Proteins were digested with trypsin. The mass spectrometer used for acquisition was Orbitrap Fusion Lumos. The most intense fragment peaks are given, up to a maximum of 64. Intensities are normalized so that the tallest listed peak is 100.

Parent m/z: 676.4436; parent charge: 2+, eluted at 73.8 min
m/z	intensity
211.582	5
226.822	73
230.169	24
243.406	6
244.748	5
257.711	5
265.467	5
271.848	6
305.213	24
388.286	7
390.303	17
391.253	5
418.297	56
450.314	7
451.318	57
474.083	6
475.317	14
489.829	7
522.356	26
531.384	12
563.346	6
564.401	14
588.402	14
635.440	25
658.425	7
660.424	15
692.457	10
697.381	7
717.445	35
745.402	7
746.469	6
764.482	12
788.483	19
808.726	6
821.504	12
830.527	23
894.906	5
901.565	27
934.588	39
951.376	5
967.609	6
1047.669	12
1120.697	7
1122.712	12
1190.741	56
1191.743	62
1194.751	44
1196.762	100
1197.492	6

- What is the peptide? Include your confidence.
  1) [TMTpro]-LGLELAK[TMTpro], 0.85
2) something else, 0.15

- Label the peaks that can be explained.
  - y1, 451.318
- b1, 418.297
- y6, 934.588
- b4, 717.445
- b6, 901.565
- y2, 522.356
- y3, 635.440
- intact tag, 305.213
- b5, 830.527
- a1, 390.303
- b2, 475.317
- b3, 588.402
- y4, 764.482
- y4-H2O, 746.469